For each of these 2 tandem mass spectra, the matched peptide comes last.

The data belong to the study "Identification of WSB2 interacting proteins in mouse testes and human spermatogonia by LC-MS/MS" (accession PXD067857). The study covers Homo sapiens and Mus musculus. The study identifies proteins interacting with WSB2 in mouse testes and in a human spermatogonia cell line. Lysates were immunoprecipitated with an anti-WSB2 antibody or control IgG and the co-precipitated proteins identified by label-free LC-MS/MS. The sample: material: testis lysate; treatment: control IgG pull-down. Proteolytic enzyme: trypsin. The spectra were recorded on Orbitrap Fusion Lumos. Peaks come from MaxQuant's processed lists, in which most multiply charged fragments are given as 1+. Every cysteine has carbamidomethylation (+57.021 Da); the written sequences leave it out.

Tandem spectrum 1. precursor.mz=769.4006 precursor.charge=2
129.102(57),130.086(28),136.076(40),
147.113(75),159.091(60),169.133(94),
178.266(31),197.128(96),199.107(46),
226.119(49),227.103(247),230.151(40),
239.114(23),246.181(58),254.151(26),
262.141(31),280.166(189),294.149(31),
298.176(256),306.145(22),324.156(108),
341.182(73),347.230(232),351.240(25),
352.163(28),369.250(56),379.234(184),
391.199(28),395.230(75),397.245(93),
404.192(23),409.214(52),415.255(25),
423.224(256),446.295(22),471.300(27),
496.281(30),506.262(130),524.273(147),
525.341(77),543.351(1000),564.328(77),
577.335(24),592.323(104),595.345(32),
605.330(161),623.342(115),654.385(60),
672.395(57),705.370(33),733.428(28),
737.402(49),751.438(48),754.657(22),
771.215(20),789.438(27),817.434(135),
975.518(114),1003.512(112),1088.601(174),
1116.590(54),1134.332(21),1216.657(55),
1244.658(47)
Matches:
- [-17.0265]-QNRPIPQWIQM[+15.9949]K (high, 90%)
Calculated monoisotopic mass: 1536.7871 Da
Matched intensity: 23%
Fragment matches:
m/z 147.113: y1
m/z 294.149: y2
m/z 592.323: b5
m/z 817.434: b7
m/z 409.214: b7++
m/z 1003.512: b8
m/z 1116.590: b9
m/z 1244.658: b10
m/z 129.102: y1-H2O
m/z 130.086: y1-NH3
m/z 230.151: y2-CH4SO
m/z 705.370: y11-NH3++
m/z 564.328: a5
m/z 789.438: a7
m/z 975.518: a8
m/z 1088.601: a9
m/z 1216.657: a10
m/z 737.402: precursor-CH4SO++
m/z 159.091: Imm-W

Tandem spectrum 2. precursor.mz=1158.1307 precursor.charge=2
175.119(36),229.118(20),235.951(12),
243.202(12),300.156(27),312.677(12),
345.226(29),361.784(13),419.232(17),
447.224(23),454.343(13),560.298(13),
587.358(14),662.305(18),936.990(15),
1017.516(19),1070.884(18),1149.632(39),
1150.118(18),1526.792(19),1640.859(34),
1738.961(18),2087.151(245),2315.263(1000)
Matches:
- LDAFLVLEQLRCNGVLEGIR (high, 90%)
Calculated monoisotopic mass: 2314.2467 Da
Matched intensity: 88%
Fragment matches:
m/z 175.119: y1
m/z 345.226: y3
m/z 587.358: y5
m/z 1017.516: y9
m/z 2087.151: y18
m/z 229.118: b2
m/z 300.156: b3
m/z 447.224: b4
m/z 1526.792: y13-NH3
m/z 419.232: a4
m/z 1149.632: precursor-NH3++
m/z 2315.263: precursor